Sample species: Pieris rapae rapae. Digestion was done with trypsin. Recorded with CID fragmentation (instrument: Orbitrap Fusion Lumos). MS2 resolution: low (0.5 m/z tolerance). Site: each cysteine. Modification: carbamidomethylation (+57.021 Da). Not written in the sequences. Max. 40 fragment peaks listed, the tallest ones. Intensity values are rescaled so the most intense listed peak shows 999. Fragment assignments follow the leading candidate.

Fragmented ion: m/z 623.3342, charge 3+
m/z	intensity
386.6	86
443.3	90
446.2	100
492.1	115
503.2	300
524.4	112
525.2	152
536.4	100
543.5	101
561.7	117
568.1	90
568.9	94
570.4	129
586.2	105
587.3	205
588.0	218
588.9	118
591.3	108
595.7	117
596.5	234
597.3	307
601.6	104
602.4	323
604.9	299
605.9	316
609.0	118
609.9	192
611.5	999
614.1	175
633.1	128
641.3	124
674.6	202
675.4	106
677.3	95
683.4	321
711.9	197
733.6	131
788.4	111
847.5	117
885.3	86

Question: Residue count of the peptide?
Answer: Its length is 16 residues.

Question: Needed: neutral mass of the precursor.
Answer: A neutral mass of 1866.981 Da follows from (m/z − 1.00728) × 3.

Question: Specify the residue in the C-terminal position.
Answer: Arginine, written R.

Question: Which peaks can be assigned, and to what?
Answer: 683.4: b11 2+, 597.3: y11 2+, 503.2: y5, 711.9: b12 2+, 733.6: y7, 847.5: b15 2+, 446.2: y4, 443.3: b7 2+

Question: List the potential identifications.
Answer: LRLEYPIYSTEGGLTR, 0.99

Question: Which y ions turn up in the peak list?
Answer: y4, y5, y7 and y11.

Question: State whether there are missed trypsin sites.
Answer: The number of missed sites is 1: after R2.